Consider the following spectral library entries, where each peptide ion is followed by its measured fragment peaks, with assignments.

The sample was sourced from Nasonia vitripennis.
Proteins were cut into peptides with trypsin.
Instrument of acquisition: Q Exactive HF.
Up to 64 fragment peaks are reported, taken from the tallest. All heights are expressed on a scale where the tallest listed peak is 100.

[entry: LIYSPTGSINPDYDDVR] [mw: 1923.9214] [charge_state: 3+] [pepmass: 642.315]
Ion m/z    abundance  Ion
136.075    62         immonium Y
147.112    18
159.091    17
169.132    19
170.059    21
171.112    7
173.128    17
175.119    37         y1
183.149    44
185.164    15
187.086    11
187.143    6
197.128    40
199.180    80         a2
200.138    18
201.123    35
211.143    16
213.085    12
213.159    12
215.139    11
219.149    7
227.175    37         b2
228.133    14
233.129    21
237.123    31
249.158    17
251.101    6
261.122    13
265.116    15
274.187    69         y2
302.507    9
343.162    11         SPTG internal
389.209    9          y3
416.258    13
440.191    24         y7^2
504.240    6          y4
538.940    16
553.322    6
606.201    7          PDYDD internal
655.340    7
667.302    41         y5
677.857    29
725.348    12
740.393    6
743.366    19
747.376    7
759.386    7
759.883    13
768.409    22
782.333    21         y6
801.406    7          b8-H2O
807.917    63
819.407    7
855.402    9
856.448    16
864.455    14
879.381    100        y7
993.423    28         y8
1012.454   11
1019.508   19
1039.455   7
1097.564   26
1250.562   6          y11
1355.700   7
END
Reliability: 0.99

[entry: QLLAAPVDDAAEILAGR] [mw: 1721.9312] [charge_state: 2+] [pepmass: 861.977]
Ion m/z    abundance  Ion
120.081    6
129.066    2          AG internal
129.102    8
136.076    5
147.112    2
159.091    2
169.133    4          PV-CO internal
175.119    4          y1
185.128    4          LA internal
196.144    5
197.129    11         PV internal
199.180    3          LL-CO internal
200.103    3
214.155    21         a2
215.138    3
224.139    9          b2-H2O
225.123    3          b2-NH3
227.175    4          LL internal
232.140    3          y2
242.150    21         b2
268.165    3          APV internal
271.140    9
298.212    4          LLA internal
303.176    4          y3
310.212    3
312.155    2          PVD internal
313.187    5
337.223    6          b3-H2O
338.207    25         b3-NH3
355.234    20         b3
369.253    2
381.250    4
384.224    12
405.177    2
408.260    10         b4-H2O
409.244    17         b4-NH3
416.260    4          y4
426.271    9          b4
452.288    5
469.313    4          a5
479.297    7          b5-H2O
480.285    4          b5-NH3
497.307    5          b5
518.264    2
529.345    5          y5
613.821    8          y12^2
617.335    4
649.343    3          y13^2
683.356    3
698.293    3
729.425    4          y7
790.411    2
797.408    4
800.464    11         y8
852.966    9          p-H2O^2
915.489    10         y9
1004.991   2
1030.517   9          y10
1059.554   3
1129.585   5          y11
1226.637   100        y12
1297.675   24         y13
1368.712   21         y14
1481.794   11         y15
END
Reliability: 0.99

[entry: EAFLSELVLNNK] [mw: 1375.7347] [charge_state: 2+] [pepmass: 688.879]
Ion m/z    abundance  Ion
102.055    9          a1
110.072    15
120.081    100        immonium F
129.102    34         y1-H2O
130.065    9
130.086    14         y1-NH3
133.043    9
136.076    44
143.118    16
147.113    25         y1
155.081    9
159.092    23
171.113    16
173.092    18         a2
173.128    7          LS-CO internal
175.119    15
183.076    12         b2-H2O
185.165    10         LV-CO internal
187.144    12
199.180    25
201.087    47         b2
201.122    21         LS internal
213.160    7          LV internal
215.139    9          EL-CO internal
226.118    6
227.176    11
229.119    10
232.111    6
233.164    17
234.124    6
235.107    14
235.143    8
242.149    7
243.134    6          EL internal
261.157    19         y2
263.102    6
272.172    18
302.149    8
310.177    9
330.144    9          b3-H2O
342.204    20         ELV internal
348.154    34         b3
358.170    11         y3-NH3
375.199    32         y3
415.232    6
429.233    7          SELV internal
443.228    9          b4-H2O
471.250    8
488.282    38         y4
587.356    18         y5
700.435    18         y6
727.412    7
760.417    6
791.415    16
805.913    7
829.480    19         y7
891.946    19
899.476    6          y8-NH3
916.510    66         y8
977.000    10
1029.592   22         y9
1114.527   10
1149.577   7
1176.664   10         y10
END
Reliability: 0.90